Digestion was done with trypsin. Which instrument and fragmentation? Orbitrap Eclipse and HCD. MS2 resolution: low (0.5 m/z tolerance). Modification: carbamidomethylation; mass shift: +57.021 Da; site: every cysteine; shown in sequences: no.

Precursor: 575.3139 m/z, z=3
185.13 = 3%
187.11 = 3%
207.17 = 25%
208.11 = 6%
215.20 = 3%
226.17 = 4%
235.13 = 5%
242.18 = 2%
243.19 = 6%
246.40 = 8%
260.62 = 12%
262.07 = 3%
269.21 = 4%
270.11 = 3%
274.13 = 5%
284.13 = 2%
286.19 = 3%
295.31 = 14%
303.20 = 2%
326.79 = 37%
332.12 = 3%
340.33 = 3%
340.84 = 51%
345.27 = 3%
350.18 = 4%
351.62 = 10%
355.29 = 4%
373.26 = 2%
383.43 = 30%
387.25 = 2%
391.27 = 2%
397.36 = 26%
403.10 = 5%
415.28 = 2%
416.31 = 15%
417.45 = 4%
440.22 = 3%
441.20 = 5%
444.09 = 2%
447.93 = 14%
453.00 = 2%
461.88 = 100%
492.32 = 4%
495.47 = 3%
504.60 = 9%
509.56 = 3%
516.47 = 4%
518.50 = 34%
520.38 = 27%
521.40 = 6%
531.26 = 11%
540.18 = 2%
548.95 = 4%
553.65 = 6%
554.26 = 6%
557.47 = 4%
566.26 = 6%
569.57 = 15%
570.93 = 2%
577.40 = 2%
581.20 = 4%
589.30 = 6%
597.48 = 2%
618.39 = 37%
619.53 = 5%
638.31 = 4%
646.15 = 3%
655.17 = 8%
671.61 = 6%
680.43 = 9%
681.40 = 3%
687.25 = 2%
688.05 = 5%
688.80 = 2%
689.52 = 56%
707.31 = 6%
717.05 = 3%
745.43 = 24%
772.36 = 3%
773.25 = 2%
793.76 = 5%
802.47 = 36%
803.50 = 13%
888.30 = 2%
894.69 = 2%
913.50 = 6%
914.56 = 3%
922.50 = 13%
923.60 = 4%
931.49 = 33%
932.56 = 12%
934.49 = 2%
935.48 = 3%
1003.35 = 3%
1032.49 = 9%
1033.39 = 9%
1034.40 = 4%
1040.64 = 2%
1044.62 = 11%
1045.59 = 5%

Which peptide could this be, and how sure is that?
RILHCLELASDIQR
Posterior probability: 99%
Runners-up: none found

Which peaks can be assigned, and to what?
- 303.20: y2
- 416.31: y3
- 531.26: y4
- 618.39: y5
- 689.52: y6
- 802.47: y7
- 931.49: y8
- 1044.62: y9
- 447.93: y11³⁺
- 383.43: b3
- 520.38: b4
- 260.62: b4²⁺
- 680.43: b5
- 340.84: b5²⁺
- 397.36: b6²⁺
- 922.50: b7
- 461.88: b7²⁺
- 518.50: b8²⁺
- 286.19: y2-NH3
- 355.29: a3
- 569.57: precursor-H2O³⁺
- 417.45: y3+i
- 521.40: b4+i
- 619.53: y5+i
- 681.40: b5+i
- 803.50: y7+i
- 923.60: b7+i
- 932.56: y8+i
- 1045.59: y9+i

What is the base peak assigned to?
m/z 461.88 is due to b7²⁺, that is, the first 7 residues (RILHCLE), charge 2+.

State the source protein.
Biliverdin reductase A (Blvra, Q9CY64), residues 276 to 289.

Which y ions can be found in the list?
y2, y3, y4, y5, y6, y7, y8, y9 and y11.

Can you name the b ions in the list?
b3, b4, b5, b6, b7 and b8.